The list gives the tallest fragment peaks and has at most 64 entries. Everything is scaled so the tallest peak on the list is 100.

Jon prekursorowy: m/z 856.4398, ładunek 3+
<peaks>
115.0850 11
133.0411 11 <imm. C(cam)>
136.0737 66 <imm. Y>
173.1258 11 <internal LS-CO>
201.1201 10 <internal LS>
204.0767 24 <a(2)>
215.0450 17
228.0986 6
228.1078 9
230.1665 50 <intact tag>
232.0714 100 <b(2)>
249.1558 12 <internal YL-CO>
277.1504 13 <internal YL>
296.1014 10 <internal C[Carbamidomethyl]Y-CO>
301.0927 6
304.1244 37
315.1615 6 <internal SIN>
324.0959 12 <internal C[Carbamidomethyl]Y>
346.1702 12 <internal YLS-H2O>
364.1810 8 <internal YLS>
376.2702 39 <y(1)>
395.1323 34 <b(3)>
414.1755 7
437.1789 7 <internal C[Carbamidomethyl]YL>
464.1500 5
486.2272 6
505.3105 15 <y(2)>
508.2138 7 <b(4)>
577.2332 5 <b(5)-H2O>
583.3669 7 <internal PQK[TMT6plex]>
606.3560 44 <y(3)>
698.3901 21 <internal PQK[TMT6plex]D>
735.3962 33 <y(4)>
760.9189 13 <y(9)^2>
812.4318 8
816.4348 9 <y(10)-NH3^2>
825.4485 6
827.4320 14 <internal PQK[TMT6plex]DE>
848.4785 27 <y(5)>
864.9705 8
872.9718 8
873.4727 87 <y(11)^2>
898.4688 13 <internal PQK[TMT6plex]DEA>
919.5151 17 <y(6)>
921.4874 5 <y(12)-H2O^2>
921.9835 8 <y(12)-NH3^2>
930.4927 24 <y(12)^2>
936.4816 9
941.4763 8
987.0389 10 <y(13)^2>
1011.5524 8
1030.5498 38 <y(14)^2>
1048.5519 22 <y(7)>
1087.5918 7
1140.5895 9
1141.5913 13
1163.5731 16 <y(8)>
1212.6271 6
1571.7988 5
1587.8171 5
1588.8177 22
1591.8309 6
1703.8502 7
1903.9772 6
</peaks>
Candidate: AC[Carbamidomethyl]YLSINPQK[TMT6plex]DEALETEK[TMT6plex]
Estimated probability: 99%
Error: -14.7 ppm | Bonds covered: 15 of 17 | Protein match: Beta-centractin (Actr1b, Q8R5C5) | Measured neutral mass: 2566.298 Da | Residues whose order the peaks leave open: A1-C2, P8-Q9

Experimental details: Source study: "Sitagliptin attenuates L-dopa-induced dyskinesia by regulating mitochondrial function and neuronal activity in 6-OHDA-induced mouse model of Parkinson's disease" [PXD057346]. The analysed material came from Mus musculus. Recorded for this sample: run type: fraction series; material: striatum; mixed conditions: vehicle + L-dopa and sitagliptin + L-dopa; fraction: fraction 11. The enzyme used for digestion was trypsin. Peptides were fragmented with HCD and the spectra were recorded on Orbitrap Exploris 240.